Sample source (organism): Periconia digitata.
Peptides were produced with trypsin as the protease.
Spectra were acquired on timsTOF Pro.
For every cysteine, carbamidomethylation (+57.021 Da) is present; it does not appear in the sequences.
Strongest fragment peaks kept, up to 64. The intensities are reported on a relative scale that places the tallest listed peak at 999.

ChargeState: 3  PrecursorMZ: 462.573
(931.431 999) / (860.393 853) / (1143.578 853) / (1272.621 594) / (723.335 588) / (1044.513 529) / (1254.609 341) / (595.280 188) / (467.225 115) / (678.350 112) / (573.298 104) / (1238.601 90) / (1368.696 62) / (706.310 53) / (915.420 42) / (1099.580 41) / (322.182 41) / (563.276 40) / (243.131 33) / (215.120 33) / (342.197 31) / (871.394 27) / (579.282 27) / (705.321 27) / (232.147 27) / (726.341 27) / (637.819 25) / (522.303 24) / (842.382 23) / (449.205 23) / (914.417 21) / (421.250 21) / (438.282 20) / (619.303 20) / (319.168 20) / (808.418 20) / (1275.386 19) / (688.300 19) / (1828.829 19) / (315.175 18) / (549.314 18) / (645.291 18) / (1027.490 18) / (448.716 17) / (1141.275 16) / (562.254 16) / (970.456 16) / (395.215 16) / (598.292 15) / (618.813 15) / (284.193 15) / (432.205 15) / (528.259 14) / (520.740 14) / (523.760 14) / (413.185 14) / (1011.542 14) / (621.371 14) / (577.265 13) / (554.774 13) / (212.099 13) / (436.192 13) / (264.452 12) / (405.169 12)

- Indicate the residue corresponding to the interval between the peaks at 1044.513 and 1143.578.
  The spacing comes out at 99.065. That corresponds to valine (V), residue mass 99.068.

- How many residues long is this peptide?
  Length: 12 residues.

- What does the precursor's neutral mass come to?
  Applying (m/z − 1.00728) × 3 yields 1384.697 Da.

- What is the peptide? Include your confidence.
  IEVIAHQEFSGR (confidence 0.99)

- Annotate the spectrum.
  319.168 y3 +SGR | 595.280 y5 +EF | 723.335 y6 +Q | 860.393 y7 +H | 931.431 y8 +A | 1044.513 y9 +I | 1143.578 y10 +V | 1272.621 y11 +E | 243.131 b2 +IE | 342.197 b3 +V | 449.205 y4-NH3 | 577.265 y5-H2O | 705.321 y6-H2O | 706.310 y6-NH3 | 842.382 y7-H2O | 1027.490 y9-NH3 | 1254.609 y11-H2O | 284.193 internal VIA | 322.182 internal IAH | 421.250 internal VIAH

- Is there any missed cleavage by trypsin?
  Count: 0.

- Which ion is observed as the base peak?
  The signal at m/z 931.431 corresponds to y8, namely the last 8 residues (AHQEFSGR), charge 1+.

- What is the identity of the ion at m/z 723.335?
  The m/z 723.335 peak is y6, meaning the last 6 residues (QEFSGR), charge 1+.